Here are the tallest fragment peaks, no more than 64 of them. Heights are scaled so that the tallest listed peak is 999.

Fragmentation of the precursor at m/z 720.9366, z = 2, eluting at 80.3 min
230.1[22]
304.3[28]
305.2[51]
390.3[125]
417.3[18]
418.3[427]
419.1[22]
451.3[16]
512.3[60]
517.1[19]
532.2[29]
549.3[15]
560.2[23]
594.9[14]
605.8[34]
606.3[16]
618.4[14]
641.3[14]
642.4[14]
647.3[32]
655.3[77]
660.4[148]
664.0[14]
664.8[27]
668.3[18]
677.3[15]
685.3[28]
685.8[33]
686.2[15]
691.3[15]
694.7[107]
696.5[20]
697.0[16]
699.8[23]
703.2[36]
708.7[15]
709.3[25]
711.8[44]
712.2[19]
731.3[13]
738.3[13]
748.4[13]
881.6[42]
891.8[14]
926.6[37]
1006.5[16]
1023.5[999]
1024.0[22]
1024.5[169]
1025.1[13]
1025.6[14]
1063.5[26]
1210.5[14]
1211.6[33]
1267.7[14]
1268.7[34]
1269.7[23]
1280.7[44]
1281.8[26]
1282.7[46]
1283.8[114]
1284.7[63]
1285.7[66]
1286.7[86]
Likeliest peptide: [TMTpro]-LPPVAVWQAR
Probability: 90%
Molecular formula: C62[13C]7H110N16[15N]2O15
Monoisotopic mass: 1439.8574 Da
Precursor mass error: +0.9 ppm
Share of listed intensity explained: 47%
Protein's organism: Streptomyces formicae
Precursor neutral mass: 1439.859 Da
Stretches of unproven order: P3-V6, W7-R10
Ions assigned: 390.3: a1 | 418.3: b1 | 512.3: y9++ | 560.2: y4 | 881.6: b6 | 926.6: y8 | 1023.5: y9

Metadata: The sample under study is from Streptomyces formicae. Conditions of this sample: material: whole-cell biomass; medium: SFM agar; time: 5 days growth. Digested with trypsin. Mass spectrometer: Orbitrap Eclipse. Fragmentation method: CID. MS2 resolution: low (0.5 m/z tolerance).